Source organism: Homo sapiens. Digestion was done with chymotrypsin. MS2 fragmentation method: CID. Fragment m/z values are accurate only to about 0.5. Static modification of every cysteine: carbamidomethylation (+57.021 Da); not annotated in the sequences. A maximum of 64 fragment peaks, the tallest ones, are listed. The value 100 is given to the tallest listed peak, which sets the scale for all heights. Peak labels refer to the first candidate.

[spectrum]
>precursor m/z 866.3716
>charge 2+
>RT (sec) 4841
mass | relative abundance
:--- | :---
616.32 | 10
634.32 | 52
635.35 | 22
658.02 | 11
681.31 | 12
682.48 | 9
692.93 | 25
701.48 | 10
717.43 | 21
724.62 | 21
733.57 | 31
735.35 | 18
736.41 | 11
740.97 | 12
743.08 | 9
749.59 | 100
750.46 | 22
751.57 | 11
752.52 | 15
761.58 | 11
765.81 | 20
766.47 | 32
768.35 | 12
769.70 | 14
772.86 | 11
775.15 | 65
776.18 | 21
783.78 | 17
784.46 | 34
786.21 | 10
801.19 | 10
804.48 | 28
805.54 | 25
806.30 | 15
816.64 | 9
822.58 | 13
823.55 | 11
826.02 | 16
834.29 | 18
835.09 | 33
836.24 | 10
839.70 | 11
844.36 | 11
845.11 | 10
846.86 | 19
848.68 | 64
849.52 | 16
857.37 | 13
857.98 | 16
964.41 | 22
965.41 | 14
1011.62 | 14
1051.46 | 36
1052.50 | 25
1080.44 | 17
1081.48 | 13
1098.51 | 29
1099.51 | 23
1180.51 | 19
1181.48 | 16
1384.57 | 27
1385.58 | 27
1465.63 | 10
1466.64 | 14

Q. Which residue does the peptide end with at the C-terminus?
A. Phenylalanine (F)

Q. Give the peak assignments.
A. 634.32 y(5), 804.48 y(7), 964.41 y(8), 1051.46 y(9), 1180.51 y(10), 1384.57 y(12), 692.93 y(12)++, 749.59 y(13)++, 681.31 b(6), 768.35 b(7), 1098.51 b(10), 1465.63 b(13), 733.57 b(13)++, 616.32 y(5)-H2O, 1080.44 b(10)-H2O, 857.37 p-H2O++, 635.35 y(5) 13C, 965.41 y(8) 13C, 1052.50 y(9) 13C, 1081.48 b(10)-H2O 13C, 1099.51 b(10) 13C, 1181.48 y(10) 13C, 1385.58 y(12) 13C

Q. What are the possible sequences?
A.
1) SFLGM(ox)ESCGIHETTF [0.99]

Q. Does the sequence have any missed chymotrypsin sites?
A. n = 2; after F2 and L3.